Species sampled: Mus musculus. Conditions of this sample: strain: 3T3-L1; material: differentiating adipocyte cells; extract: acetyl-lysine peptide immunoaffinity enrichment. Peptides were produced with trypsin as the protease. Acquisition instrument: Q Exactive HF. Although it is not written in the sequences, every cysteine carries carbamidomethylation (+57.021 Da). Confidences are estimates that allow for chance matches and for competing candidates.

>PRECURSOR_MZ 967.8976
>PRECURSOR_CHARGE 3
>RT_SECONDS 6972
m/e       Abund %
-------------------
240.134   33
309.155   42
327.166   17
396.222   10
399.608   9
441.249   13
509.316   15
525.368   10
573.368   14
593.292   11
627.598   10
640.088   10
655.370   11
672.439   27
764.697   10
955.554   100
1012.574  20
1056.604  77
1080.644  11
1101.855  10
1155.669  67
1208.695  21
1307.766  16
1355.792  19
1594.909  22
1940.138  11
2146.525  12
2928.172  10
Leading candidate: VGGINLLTAGALAGVPAASLVTPADVIK[Propionyl]TR (confidence 40%)
Precursor neutral mass: 2900.671 Da
Ion assignments: {"int. PAA": 240.134, "int. PAAS": 327.166, "b5": 441.249, "y4": 573.368, "y5": 672.439, "y8": 955.554, "y9": 1056.604, "b12": 1080.644, "y10": 1155.669, "b14": 1208.695, "b15": 1307.766, "y12": 1355.792, "y15": 1594.909}